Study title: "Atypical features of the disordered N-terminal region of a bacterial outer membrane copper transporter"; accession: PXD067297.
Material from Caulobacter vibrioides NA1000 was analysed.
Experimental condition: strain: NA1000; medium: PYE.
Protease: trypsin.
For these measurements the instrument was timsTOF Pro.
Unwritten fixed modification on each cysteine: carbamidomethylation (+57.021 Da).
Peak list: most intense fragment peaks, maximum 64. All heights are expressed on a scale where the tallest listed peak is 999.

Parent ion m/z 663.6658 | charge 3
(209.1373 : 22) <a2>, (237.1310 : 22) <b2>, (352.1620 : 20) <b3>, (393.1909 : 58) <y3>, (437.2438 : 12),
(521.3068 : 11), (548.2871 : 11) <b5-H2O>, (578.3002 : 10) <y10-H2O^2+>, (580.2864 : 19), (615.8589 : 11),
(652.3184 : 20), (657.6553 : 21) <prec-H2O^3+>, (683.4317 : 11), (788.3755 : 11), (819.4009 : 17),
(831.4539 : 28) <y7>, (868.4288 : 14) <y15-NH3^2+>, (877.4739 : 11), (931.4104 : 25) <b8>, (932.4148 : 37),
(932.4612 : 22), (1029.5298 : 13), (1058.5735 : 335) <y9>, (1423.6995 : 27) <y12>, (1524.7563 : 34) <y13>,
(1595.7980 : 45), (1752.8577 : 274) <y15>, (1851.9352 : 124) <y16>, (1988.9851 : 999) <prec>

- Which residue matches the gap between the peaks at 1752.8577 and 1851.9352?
  Spacing 99.0775 -> valine (V), residue mass 99.0684.

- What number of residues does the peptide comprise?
  The peptide has 17 residues.

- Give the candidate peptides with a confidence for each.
  HVDITSYDARPIIDSMR 99%